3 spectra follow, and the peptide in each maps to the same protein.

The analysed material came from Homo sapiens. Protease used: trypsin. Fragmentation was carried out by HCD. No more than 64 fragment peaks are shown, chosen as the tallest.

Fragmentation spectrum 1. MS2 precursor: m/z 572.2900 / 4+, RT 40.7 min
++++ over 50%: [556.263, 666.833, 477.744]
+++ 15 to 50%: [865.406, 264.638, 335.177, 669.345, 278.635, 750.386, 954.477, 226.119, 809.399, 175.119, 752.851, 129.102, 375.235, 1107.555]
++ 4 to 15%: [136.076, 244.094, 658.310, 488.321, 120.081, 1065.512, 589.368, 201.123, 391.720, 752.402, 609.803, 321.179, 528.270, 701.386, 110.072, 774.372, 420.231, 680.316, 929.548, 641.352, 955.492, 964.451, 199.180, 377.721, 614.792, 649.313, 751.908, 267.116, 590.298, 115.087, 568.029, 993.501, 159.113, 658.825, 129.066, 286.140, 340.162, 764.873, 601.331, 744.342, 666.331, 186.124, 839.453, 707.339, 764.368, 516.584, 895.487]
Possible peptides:
1. DRFHLLGDPQN[Deamidated]KDC[Carbamidomethyl]TLSIR [fairly high]
Matched peaks: 110.07 immonium H, 120.08 immonium F, 175.12 y1, 201.12 int(LS), 226.12 int(PQ), 244.09 int(QN[Deamidated]), 278.64 b4²⁺, 286.14 int(LGD), 335.18 b5²⁺, 375.24 y3, 391.72 b6²⁺, 420.23 b7²⁺, 477.74 b8²⁺, 488.32 y4, 528.27 a4, 556.26 b4, 568.03 precursor-NH3⁴⁺, 589.37 y5, 590.30 b10²⁺, 641.35 a5, 666.83 y11²⁺, 669.35 b5, 744.34 y13-NH3²⁺, 752.85 y13²⁺, 809.40 y14²⁺, 839.45 b7, 954.48 b8, 1107.56 y9

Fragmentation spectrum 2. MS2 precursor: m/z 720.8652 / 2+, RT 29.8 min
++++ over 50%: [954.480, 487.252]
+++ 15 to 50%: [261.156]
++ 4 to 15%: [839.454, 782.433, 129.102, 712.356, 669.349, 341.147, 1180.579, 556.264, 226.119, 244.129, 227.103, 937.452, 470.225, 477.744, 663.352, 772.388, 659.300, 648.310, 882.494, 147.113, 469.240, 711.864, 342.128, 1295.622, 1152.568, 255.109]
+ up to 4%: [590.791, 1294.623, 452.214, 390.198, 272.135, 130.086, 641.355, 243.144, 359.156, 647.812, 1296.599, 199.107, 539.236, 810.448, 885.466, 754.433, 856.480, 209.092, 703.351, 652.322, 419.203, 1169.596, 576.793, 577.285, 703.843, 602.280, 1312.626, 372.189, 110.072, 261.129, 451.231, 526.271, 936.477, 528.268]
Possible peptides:
1. DRFHLLGDPQ[Deamidated]NK [high]
Matched peaks: 110.07 immonium H, 129.10 y1-H2O, 130.09 y1-NH3, 147.11 y1, 199.11 int(PQ[Deamidated]-CO), 227.10 int(PQ[Deamidated]), 243.14 y2-H2O, 244.13 y2-NH3, 255.11 b2-NH3, 261.16 y2, 272.14 b2, 341.15 int(PQ[Deamidated]N), 342.13 int(DPQ[Deamidated]), 372.19 y3-H2O, 390.20 y3, 419.20 b3, 469.24 y4-H2O, 470.23 y4-NH3, 477.74 b8²⁺, 487.25 y4, 526.27 b9²⁺, 528.27 a4, 539.24 b4-NH3, 556.26 b4, 576.79 y10-NH3²⁺, 590.79 b10²⁺, 602.28 y5, 641.36 a5, 647.81 b11²⁺, 652.32 b5-NH3, 659.30 y6, 663.35 y11²⁺, 669.35 b5, 711.86 precursor-H2O²⁺, 712.36 precursor-NH3²⁺, 754.43 a6, 772.39 y7, 782.43 b6, 839.45 b7, 885.47 y8, 936.48 b8-H2O, 937.45 b8-NH3, 954.48 b8, 1152.57 y10-NH3, 1169.60 y10, 1180.58 b10, 1294.62 b11, 1295.62 b11 isotope

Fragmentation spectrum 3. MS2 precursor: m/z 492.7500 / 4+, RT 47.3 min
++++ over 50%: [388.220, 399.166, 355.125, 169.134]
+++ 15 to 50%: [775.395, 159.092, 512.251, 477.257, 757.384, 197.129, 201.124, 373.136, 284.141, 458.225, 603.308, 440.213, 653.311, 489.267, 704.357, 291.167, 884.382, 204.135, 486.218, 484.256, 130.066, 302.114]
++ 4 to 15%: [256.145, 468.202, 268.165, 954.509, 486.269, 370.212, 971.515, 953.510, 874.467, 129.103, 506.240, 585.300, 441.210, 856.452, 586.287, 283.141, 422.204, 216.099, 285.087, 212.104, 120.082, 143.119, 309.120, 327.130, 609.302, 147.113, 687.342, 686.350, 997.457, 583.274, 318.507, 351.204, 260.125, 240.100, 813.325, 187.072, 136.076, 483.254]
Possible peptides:
1. EGADIPWDIPVATNTPSGK [high]
Matched peaks: 129.10 y1-H2O, 147.11 y1, 159.09 immonium W, 169.13 int(PV-CO), 187.07 b2, 197.13 int(PV), 204.14 y2, 216.10 int(TN), 240.10 b3-H2O, 256.15 int(PW-CO), 268.17 int(PVA), 284.14 int(PW), 291.17 y3, 302.11 int(WD), 355.13 b4-H2O, 370.21 y4-H2O, 373.14 b4, 388.22 y4, 399.17 int(PWD), 458.23 a5, 477.26 y10-H2O²⁺, 483.25 int(PVATN), 486.22 b5, 489.27 y5, 512.25 int(DIPW), 583.27 b6, 585.30 y6-H2O, 586.29 y6-NH3, 603.31 y6, 609.30 int(PWDIP), 686.35 y7-H2O, 704.36 y7, 757.38 y8-H2O, 775.40 y8, 856.45 y9-H2O, 874.47 y9, 884.38 b8, 953.51 y10-H2O, 954.51 y10-H2O isotope, 971.52 y10, 997.46 b9

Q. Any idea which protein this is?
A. Sialic acid-binding Ig-like lectin 12 (SIGLEC12, Q96PQ1).

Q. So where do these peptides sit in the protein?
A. DRFHLLGDPQNK (91-102), DRFHLLGDPQNKDCTLSIR (91-109), EGADIPWDIPVATNTPSGK (193-211).

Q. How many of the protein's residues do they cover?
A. Together they cover 38 out of 595 residues (6%).